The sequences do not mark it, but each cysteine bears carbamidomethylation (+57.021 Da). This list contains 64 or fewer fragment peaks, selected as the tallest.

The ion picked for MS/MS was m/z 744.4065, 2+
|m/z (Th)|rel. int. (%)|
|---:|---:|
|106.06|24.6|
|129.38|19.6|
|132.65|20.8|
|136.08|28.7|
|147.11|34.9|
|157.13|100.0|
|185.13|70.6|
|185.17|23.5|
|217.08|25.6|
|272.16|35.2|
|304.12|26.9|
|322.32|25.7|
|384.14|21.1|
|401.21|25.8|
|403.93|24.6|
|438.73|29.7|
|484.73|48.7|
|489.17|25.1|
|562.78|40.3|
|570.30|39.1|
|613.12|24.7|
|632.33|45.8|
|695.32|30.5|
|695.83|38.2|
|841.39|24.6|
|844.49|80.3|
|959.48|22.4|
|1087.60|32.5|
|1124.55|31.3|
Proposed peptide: AISESGVVINTNVGK - 0.90
PTMs: none; Calculated monoisotopic mass: 1486.7991 Da; Mass error: -0.5 ppm; Intensity explained: 47%; Protein match: Carboxylesterase 1C (Ces1c, P23953); Position in protein: 243-257
Peak labels:
147.11	y1
157.13	a2
185.13	b2
217.08	internal SE
272.16	b3
304.12	internal SES
401.21	b4
632.33	y6
844.49	y8
1087.60	y11

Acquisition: Sample origin: Mus musculus. Cleaved with trypsin. Tandem mass spectra were obtained on Q Exactive by means of HCD fragmentation.